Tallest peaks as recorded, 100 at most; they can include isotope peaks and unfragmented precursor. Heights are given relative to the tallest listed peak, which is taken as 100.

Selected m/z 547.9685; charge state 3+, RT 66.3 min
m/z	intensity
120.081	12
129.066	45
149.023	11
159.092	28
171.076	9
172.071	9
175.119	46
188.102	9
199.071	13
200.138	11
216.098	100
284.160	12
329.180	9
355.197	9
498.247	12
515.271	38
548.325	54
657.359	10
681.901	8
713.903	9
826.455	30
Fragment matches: y1 at 175.119 | y4 at 515.271 | y7 at 826.455 | y11++ at 657.359 | y12++ at 713.903 | b2 at 216.098 | b3 at 329.180 | y4-NH3 at 498.247 | y12-CH4SO++ at 681.901 | b2-NH3 at 199.071 | a2 at 188.102 | W immonium at 159.092
Possible identities:
* TNLAM[Oxidation]LRPTIPGWR, 0.90
Chemical formula: C73H120N22O19S | Monoisotopic mass: 1640.8821 Da | Measured neutral mass: 1640.884 Da

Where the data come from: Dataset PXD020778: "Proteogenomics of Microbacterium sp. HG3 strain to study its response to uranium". Origin (species): Microbacterium sp. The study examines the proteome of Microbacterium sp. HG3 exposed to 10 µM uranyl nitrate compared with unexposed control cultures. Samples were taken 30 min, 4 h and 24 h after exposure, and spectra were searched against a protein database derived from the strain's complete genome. The sample: strain: HG3. Cleaved with trypsin. Run on Q Exactive HF.